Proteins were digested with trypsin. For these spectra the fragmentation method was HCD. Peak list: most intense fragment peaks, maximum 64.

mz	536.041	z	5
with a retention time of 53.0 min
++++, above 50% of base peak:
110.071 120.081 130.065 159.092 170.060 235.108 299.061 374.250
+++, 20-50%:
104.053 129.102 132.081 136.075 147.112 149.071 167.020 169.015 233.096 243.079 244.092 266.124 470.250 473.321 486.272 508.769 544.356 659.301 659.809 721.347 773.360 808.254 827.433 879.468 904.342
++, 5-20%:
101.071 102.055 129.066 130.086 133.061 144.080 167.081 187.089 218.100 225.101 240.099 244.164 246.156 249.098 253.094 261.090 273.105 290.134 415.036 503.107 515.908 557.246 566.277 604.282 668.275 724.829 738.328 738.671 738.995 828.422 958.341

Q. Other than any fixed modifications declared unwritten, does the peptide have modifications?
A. No, nothing to report.

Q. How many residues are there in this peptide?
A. It has 22 residues.

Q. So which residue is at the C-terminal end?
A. Lysine, written K.

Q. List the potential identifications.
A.
  WMEQYQHQPMADDHGYDAVARK (0.99)

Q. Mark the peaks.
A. 101.071 immonium Q; 102.055 immonium E; 104.053 immonium M; 110.071 immonium H; 129.102 y1-H2O; 130.086 y1-NH3; 136.075 immonium Y; 147.112 y1; 159.092 immonium W; 290.134 a2; 374.250 y3; 473.321 y4; 508.769 y9 2+; 515.908 y14 3+; 544.356 y5; 557.246 QYQH internal; 566.277 y10 2+; 604.282 y16 3+; 659.301 y12 2+; 659.809 y12 2+ isotope; 724.829 y13 2+; 773.360 y14 2+; 879.468 y8

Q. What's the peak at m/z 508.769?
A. The ion y9 2+ accounts for m/z 508.769: the last 9 residues (HGYDAVARK), charge 2+.

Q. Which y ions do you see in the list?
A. y1, y3, y4, y5, y8, y9, y10, y12, y13, y14 and y16.